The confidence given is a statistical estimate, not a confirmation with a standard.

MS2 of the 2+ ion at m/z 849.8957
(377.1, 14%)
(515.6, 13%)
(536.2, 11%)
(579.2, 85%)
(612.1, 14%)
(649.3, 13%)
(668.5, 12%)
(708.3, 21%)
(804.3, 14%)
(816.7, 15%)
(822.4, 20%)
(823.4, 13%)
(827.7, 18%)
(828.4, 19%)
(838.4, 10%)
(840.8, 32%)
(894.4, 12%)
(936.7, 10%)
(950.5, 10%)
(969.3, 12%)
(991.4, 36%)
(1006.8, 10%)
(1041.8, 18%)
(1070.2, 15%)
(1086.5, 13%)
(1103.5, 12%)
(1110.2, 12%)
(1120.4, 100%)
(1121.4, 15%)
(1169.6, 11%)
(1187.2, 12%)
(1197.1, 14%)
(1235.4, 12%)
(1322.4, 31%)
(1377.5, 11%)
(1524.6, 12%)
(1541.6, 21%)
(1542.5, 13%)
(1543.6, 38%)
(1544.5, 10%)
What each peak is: y8+ (991.4), y9+ (1120.4), y10+ (1235.4), y11+ (1322.4), b1+ (377.1), b3+ (579.2), b4+ (708.3), b6+ (822.4), b7+ (969.3), b10+ (1377.5), b11+ (1524.6), y4-NH3+ (612.1), b6-H2O+ (804.3), precursor-H2O++ (840.8), b6+ iso1 (823.4), y9+ iso1 (1121.4)
Proposed peptides: {"(tmt)-FSDEGGFTC(cam)FFR": "99%"}
Chemical formula: C75[13C]4H108N17[15N]O22S; Mass error: +3.4 ppm; Matched intensity: 56%; Bonds covered: 8 of 11; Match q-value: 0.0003; Observed mass: 1697.777 Da

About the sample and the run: Biological source: Homo sapiens. The proteins were cleaved with trypsin. Setup: Orbitrap Fusion, CID. MS2 resolution: low (0.5 m/z tolerance).